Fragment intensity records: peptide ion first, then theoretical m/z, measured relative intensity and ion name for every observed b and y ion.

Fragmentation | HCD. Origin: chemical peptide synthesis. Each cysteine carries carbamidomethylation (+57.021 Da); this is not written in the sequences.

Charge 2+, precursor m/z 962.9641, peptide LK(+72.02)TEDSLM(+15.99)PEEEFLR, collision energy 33
175.119(14) y1
288.203(5) y2
314.207(40) b2
415.255(14) b3
435.271(8) y3
533.747(1) y8 2+
564.314(11) y4
659.325(3) b5
693.357(9) y5
746.357(2) b6
822.399(3) y6
919.452(100) y7
1066.487(16) y8
1179.571(7) y9
1266.604(10) y10
1381.630(7) y11
1510.673(7) y12
1611.721(20) y13

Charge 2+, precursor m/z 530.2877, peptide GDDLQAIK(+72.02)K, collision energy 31
147.113(41) y1
173.056(42) b2
288.083(93) b3
330.208(4) y5 2+
347.229(78) y2
386.750(3) y6 2+
401.167(15) b4
457.235(1) b8 2+
460.313(31) y3
501.777(1) y8 2+
529.225(2) b5
531.350(100) y4
600.262(6) b6
659.409(52) y5
713.346(2) b7
772.493(15) y6
887.520(13) y7
913.463(1) b8
1002.547(1) y8

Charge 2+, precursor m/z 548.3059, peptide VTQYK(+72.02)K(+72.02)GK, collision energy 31
147.113(18) y1
201.123(41) b2
204.134(36) y2
302.687(7) y4 2+
329.182(7) b3
384.219(9) y5 2+
404.250(64) y3
448.248(7) y6 2+
492.245(21) b4
498.772(38) y7 2+
604.366(38) y4
692.361(2) b5
767.430(100) y5
892.477(1) b6
895.488(46) y6
996.536(27) y7

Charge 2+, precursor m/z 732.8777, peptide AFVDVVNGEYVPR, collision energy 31
175.119(100) y1
219.113(89) b2
272.172(63) y2
318.181(13) b3
433.208(43) b4
532.277(26) b5
534.303(27) y4
631.345(10) b6
663.346(6) y5
720.367(28) y6
802.409(2) b8
834.410(71) y7
931.452(6) b9
933.479(56) y8
1032.547(6) y9
1147.574(7) y10

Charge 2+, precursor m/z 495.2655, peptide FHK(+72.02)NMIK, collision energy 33
147.113(67) y1
260.197(14) y2
285.135(89) b2
300.150(14) b4 2+
391.237(8) y3
421.731(100) y6 2+
485.251(24) b3
505.280(15) y4
599.294(50) b4
705.396(87) y5
730.334(38) b5
842.455(11) y6